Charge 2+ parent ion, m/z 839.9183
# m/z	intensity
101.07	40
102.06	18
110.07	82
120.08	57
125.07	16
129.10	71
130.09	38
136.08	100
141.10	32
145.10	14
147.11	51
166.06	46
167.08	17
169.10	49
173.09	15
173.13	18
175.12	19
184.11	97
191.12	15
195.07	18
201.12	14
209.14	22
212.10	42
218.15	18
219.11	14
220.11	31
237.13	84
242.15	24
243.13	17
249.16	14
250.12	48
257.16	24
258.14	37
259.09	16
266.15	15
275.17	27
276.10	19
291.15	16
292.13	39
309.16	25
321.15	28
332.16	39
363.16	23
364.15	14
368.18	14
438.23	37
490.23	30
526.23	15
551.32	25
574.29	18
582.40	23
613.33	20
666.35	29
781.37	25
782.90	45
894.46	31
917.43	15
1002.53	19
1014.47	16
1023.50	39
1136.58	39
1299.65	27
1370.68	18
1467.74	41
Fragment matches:
  136.08 imm. Y
  184.11 a2
  129.10 y1-H2O
  147.11 y1
  169.10 internal PA
  782.90 y13^2
  212.10 b2
  1467.74 y12
  101.07 imm. Q
  292.13 b3-NH3
  332.16 internal PAY
  1136.58 y9
  1023.50 y8
  130.09 y1-NH3
  258.14 y2-NH3
  438.23 y3
  141.10 internal PA-CO
  894.46 y7
  666.35 y5
  275.17 y2
  1299.65 y10
  551.32 y4
  781.37 y6
  309.16 b3
  257.16 y2-H2O
  363.16 b4-NH3
  574.29 internal PAYLE
  1370.68 y11
  195.07 b2-NH3
  102.06 imm. E
  243.13 internal LE
  291.15 b3-H2O
  266.15 internal PPA
  526.23 b5-NH3
Sequence: NPPAYLELDDLYQK (99%)
Chemical formula: C77H115N17O25; Monoisotopic mass: 1677.8250 Da; Intensity explained: 61%; Bonds covered: 13 of 13; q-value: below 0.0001; Observed mass: 1677.822 Da

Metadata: The material is from Drosophila melanogaster. Protein cleavage by trypsin. Peptides were fragmented with HCD and the spectra were recorded on Q Exactive.